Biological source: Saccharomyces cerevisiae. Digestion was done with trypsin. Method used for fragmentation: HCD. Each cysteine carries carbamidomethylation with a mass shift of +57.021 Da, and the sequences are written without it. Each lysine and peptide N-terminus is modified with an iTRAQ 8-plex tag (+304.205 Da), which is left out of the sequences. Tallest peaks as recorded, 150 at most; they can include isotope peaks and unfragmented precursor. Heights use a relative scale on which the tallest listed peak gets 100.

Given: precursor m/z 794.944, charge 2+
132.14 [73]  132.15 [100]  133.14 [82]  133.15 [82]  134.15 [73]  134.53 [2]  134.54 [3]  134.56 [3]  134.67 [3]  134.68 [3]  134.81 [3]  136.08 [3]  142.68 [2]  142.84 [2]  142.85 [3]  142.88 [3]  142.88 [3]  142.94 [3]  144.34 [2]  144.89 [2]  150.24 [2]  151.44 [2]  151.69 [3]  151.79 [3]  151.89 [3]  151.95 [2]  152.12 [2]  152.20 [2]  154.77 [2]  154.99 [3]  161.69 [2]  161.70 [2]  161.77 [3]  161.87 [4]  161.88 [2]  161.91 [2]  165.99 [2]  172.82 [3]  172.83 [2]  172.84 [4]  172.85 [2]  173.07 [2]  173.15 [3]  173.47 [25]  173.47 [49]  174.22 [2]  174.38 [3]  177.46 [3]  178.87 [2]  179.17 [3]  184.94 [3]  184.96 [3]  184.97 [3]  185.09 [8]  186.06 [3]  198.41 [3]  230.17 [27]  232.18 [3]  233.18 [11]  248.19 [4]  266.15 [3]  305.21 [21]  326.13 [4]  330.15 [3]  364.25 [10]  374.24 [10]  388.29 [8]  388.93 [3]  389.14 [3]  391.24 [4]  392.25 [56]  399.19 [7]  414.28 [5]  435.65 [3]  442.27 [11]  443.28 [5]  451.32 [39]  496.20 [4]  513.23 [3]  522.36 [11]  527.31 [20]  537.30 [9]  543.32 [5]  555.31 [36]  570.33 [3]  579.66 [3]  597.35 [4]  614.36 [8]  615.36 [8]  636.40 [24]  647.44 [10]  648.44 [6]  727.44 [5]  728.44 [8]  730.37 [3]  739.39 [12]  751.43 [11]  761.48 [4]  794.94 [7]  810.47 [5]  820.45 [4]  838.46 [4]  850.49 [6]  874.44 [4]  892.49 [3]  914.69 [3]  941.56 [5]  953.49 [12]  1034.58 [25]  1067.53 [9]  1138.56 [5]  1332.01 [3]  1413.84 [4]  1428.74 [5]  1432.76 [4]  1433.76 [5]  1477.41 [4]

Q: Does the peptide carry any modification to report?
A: The answer is no.

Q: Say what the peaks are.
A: 392.25 (b1); 451.32 (y1); 555.31 (b2); 1034.58 (y7); 636.40 (y3); 305.21 (cleaved tag); 527.31 (a2); 739.39 (b4); 953.49 (b6); 522.36 (y2); 751.43 (y4); 364.25 (a1); 1067.53 (b7); 537.30 (b2-H2O); 794.94 (prec++); 399.19 (PSVD internal); 850.49 (y5); 1138.56 (b8); 810.47 (a5); 838.46 (b5); 820.45 (b5-H2O); 513.23 (PSVDN internal); 136.08 (imm(Y))

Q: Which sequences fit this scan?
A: SYPSVDNAK (prob. 99%)